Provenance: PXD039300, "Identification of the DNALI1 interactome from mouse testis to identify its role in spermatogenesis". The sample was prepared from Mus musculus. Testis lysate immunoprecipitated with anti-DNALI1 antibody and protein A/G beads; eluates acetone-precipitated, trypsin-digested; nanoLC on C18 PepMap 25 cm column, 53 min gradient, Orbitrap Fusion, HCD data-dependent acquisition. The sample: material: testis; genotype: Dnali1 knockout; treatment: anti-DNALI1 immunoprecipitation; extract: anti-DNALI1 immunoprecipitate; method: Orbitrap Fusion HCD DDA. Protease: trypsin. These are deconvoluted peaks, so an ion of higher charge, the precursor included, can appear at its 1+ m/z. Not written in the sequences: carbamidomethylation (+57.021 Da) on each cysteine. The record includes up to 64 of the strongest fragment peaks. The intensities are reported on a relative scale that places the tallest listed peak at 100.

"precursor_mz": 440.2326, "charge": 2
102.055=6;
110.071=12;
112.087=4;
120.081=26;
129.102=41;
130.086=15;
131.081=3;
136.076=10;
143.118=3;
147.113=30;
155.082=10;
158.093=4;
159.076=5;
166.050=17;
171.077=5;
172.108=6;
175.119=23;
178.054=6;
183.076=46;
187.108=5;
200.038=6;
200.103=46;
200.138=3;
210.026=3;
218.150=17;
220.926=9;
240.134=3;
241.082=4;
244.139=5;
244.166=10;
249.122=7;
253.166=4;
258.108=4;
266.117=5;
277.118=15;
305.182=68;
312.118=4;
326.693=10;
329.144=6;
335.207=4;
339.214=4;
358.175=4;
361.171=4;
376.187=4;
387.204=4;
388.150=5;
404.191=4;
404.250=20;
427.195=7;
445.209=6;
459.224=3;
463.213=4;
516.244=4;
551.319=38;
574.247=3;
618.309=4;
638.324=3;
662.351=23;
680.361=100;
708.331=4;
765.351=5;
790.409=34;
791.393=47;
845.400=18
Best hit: AQEFVSAK
Estimated probability: 0.99
Alternatives: none
Modifications: none; Chemical formula: C39H62N10O13; Error: +1.0 ppm; Explained intensity: 72%; Bond coverage: 6 of 7; Source protein: Testis-specific H1 histone (H1-7, Q8CJI4); Position in protein: 285-292; Precursor neutral mass: 878.451 Da; Order taken from the database: A1-Q2
Identified fragments: 102.055 [imm. E], 120.081 [imm. F], 129.102 [y(1)-H2O], 130.086 [y(1)-NH3], 131.081 [int SA-CO], 147.113 [y(1)], 159.076 [int SA], 172.108 [a(2)], 183.076 [b(2)-NH3], 187.108 [int VS], 200.103 [b(2)], 200.138 [y(2)-H2O], 218.150 [y(2)], 249.122 [int EF-CO], 258.108 [int QE], 277.118 [int EF], 305.182 [y(3)], 312.118 [b(3)-NH3], 329.144 [b(3)], 358.175 [int EFV-H2O], 376.187 [int EFV], 404.250 [y(4)], 551.319 [y(5)], 662.351 [y(6)-H2O], 680.361 [y(6)], 790.409 [y(7)-H2O], 791.393 [y(7)-NH3]